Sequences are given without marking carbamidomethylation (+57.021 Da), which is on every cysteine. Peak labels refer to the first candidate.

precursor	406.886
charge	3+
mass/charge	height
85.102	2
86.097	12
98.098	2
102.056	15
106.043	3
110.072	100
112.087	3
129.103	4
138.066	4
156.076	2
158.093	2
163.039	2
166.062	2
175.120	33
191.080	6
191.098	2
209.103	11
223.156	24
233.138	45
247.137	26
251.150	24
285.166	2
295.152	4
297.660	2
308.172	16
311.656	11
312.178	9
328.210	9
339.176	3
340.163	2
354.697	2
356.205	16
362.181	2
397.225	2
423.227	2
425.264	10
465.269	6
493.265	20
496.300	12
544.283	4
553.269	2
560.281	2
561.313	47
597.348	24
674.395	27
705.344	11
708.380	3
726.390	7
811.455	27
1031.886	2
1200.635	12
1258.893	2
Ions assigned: 175.12 is y1+ +R, 312.18 is y2+ +H, 425.26 is y3+ +I, 496.30 is y4+ +A, 597.35 is y5+ +T, 726.39 is y6+ +E, 285.17 is b2+ +RQ, 356.21 is b3+ +A, 493.27 is b4+ +H, 247.14 is b4++, 311.66 is b5++ +E, 362.18 is b6++ +T, 158.09 is y1-NH3+, 295.15 is y2-NH3+, 708.38 is y6-H2O+, 354.70 is y6-H2O++, 423.23 is y7-H2O++, 339.18 is b3-NH3+, 705.34 is b6-H2O+, 328.21 is a3+, 465.27 is a4+, 209.10 is internal AH, 223.16 is internal IH-CO, 251.15 is internal IH, 86.10 is immonium L/I, 102.06 is immonium E, 110.07 is immonium H, 112.09 is immonium R-NH3
Best candidate: RQAHETAIHR
Assignment confidence: firm, 99%
Other candidates: none
Modified residues: none; Share of listed intensity explained: 65%; Organism: Streptomyces rimosus; Order not fixed by the main ion series: R1-Q2

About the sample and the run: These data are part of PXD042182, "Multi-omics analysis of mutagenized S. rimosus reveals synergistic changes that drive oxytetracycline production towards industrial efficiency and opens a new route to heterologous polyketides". The specimen is from Streptomyces rimosus subsp. rimosus. Experimental condition: material: cells. Protease for the digest: trypsin. Note that the instrument was Q Exactive HF. Peaks come from MaxQuant's processed lists, in which most multiply charged fragments are given as 1+.